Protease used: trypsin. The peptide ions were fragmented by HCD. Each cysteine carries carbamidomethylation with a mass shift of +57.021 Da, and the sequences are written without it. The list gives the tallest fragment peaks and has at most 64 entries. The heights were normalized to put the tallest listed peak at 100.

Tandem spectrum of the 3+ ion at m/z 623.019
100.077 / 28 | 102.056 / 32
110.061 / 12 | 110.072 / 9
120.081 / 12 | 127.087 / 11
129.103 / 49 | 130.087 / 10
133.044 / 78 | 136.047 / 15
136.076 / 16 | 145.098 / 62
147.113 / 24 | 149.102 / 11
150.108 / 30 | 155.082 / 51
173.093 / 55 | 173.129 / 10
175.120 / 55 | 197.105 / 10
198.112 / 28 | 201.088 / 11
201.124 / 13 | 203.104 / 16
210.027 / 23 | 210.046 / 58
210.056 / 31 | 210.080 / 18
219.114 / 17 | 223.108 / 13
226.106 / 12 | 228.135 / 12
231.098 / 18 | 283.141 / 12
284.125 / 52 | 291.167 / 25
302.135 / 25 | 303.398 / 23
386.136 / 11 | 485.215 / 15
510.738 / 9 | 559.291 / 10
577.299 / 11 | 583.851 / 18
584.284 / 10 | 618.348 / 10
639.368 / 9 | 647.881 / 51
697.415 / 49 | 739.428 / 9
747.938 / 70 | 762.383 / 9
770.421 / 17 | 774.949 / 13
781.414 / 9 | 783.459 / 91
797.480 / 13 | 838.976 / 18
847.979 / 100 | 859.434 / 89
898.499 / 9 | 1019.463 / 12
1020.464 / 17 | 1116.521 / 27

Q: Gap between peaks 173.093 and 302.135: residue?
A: Subtraction gives 129.042, which matches the residue mass of glutamate (E) (129.043).

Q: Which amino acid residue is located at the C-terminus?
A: R, that is, arginine.

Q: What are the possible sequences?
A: ATEATVQVNRPFKLHR, probability 99%

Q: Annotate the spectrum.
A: 102.056 (Imm-E), 110.072 (Imm-H), 120.081 (Imm-F), 145.098 (a(2)), 155.082 (b(2)-H2O), 173.093 (b(2)), 173.129 (internal TV-CO), 175.120 (y(1)), 201.088 (internal EA), 201.124 (internal TV), 203.104 (internal TE-CO), 228.135 (internal VQ), 231.098 (internal TE), 284.125 (b(3)-H2O), 302.135 (b(3)), 583.851 (y(9)++), 639.368 (y(10)-NH3++), 647.881 (y(10)++), 697.415 (y(11)++), 739.428 (y(12)-NH3++), 747.938 (y(12)++), 774.949 (y(13)-NH3++), 783.459 (y(13)++), 797.480 (y(6)), 838.976 (y(14)-H2O++), 847.979 (y(14)++), 898.499 (y(15)++)

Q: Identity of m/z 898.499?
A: m/z 898.499 is identified as y(15)++, representing the last 15 residues (TEATVQVNRPFKLHR), charge 2+.

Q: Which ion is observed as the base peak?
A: Ion: y(14)++. m/z: 847.979. Corresponds to the last 14 residues (EATVQVNRPFKLHR), charge 2+.

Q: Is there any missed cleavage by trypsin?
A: 1 missed, following K13.